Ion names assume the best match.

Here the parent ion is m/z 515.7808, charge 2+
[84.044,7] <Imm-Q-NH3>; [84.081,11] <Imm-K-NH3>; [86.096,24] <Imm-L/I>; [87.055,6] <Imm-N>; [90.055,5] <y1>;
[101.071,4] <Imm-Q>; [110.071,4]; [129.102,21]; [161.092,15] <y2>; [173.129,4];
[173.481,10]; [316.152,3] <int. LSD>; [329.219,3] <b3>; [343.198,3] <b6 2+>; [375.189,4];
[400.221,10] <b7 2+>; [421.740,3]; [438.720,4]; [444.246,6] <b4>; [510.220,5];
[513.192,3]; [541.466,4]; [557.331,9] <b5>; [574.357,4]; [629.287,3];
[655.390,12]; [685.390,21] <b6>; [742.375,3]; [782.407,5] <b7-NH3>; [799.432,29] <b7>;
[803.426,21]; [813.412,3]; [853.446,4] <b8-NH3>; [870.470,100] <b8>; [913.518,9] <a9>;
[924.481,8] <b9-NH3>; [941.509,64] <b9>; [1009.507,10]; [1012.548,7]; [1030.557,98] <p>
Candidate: KLSDLQNAAA
Posterior probability: 99%
Bonds covered: 7 of 9; Protein's organism: Homo sapiens; Neutral mass: 1029.547 Da; Stretches of unproven order: K1-S3

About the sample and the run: Sample species: Homo sapiens. Conditions of this sample: run type: fraction series; strain: SK-N-MC expressing HLA-A*02:01; material: cells; health: Ewing sarcoma; treatment: untreated; extract: HLA class I peptides (bb7.2 immunoprecipitation); fraction: 2. Protease treatment was omitted before the peptides were measured. Spectrometer: Orbitrap Fusion.